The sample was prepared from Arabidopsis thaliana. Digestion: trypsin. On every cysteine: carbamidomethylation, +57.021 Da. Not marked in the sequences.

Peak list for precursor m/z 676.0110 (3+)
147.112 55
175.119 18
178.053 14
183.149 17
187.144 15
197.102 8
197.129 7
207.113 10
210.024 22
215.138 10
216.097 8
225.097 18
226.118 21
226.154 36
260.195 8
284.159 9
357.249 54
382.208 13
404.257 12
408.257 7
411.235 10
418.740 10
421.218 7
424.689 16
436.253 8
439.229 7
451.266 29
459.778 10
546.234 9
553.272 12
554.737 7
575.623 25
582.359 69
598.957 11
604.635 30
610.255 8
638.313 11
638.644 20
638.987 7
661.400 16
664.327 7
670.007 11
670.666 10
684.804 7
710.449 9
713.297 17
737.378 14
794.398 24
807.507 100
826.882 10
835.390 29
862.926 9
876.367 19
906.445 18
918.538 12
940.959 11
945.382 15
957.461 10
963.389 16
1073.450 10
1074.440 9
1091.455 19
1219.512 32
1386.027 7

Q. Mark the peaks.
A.
- 147.112: y1
- 187.144: a2
- 197.102: int(SH-CO)
- 197.129: b2-H2O
- 215.138: b2
- 216.097: int(SQ)
- 225.097: int(SH)
- 226.118: int(QP)
- 226.154: int(PK)
- 260.195: y2
- 284.159: b3-H2O
- 357.249: y3
- 404.257: y7++
- 411.235: a4
- 421.218: b4-H2O
- 436.253: int(PQPI)
- 439.229: b4
- 451.266: int(QPKP)
- 546.234: b9++
- 553.272: b5
- 575.623: y14+++
- 582.359: y5
- 604.635: y15+++
- 610.255: b10++
- 638.313: y16+++
- 638.644: y16+++ M+1
- 661.400: int(PKPQPI)
- 670.007: precursor-H2O+++
- 710.449: y6
- 713.297: b6
- 737.378: y12++
- 794.398: y13++
- 807.507: y7
- 826.882: b14-NH3++
- 835.390: b14++
- 862.926: y14++
- 876.367: b7
- 906.445: y15++
- 918.538: y8-NH3
- 945.382: b8-H2O
- 963.389: b8
- 1073.450: b9-H2O
- 1091.455: b9
- 1219.512: b10

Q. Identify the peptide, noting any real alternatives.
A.
#1 LTSHNCYSQQPKPQPIK (very strong, 99%)